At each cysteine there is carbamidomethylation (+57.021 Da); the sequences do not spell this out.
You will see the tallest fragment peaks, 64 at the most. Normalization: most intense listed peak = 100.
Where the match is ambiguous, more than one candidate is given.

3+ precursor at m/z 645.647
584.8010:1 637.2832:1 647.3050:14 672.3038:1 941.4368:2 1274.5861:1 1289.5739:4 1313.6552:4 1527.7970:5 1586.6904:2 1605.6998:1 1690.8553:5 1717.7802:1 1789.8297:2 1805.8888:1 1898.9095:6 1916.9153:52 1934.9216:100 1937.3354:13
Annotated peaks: y11 at 1313.6552 | y12 at 1527.7970 | y13 at 1690.8553 | y14 at 1805.8888 | b13 at 1717.7802 | b9-H2O^2 at 637.2832 | b12-H2O at 1586.6904 | p at 1934.9216
Top hit: EDYK[+86.0368]FHHTFSPEIAK [doubtful]; else EDYKFHHTFSPEIAK[+86.0368] [doubtful]
The peaks do not settle the modification site.
Observed mass: 1933.919 Da

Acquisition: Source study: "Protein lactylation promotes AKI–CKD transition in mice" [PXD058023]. The biological source of the sample is Mus musculus. Sample conditions: material: kidney. Protease used: trypsin. MS instrument: timsTOF Pro. Fragments with a clear isotope pattern were recalculated as singly charged ions.